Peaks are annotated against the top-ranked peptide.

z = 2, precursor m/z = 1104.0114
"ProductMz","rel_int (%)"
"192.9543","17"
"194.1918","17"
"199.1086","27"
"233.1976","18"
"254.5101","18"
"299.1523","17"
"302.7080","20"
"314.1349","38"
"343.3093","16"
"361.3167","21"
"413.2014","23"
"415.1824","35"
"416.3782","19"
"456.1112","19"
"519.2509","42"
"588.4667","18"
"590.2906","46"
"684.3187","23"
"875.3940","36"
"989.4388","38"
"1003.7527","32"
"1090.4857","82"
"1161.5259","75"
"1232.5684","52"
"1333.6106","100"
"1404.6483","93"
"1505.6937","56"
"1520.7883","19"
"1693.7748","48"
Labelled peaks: y15 (1333.6106), y16 (1404.6483), y12 (1090.4857), y13 (1161.5259), y17 (1505.6937), y14 (1232.5684), y19 (1693.7748), y7 (590.2906), y6 (519.2509), y11 (989.4388), int(PTD) (314.1349), y10 (875.3940), int(PTDT) (415.1824), int(PT) (199.1086), b4 (413.2014), b7-H2O (684.3187)
Call: VPTDTSTTATAATNGNNAGGGSNK
Certainty: 99%
Formula: C86H143N29O39
Monoisotopic mass: 2206.0098 Da
Precursor error: -0.7 ppm
Backbone bonds with an ion: 12 of 23
Order not shown by the fragments: V1-D4, S6-T7, G15-N17, G19-K24

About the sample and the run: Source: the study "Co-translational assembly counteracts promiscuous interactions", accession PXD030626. The sample comes from Saccharomyces cerevisiae. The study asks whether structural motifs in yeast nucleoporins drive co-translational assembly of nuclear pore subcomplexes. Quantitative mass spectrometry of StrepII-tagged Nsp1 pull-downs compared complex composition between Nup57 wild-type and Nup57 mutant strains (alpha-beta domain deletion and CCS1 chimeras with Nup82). The proteins underwent trypsin digestion. Acquisition instrument: Orbitrap Fusion Lumos. These are deconvoluted peaks, so an ion of higher charge, the precursor included, can appear at its 1+ m/z.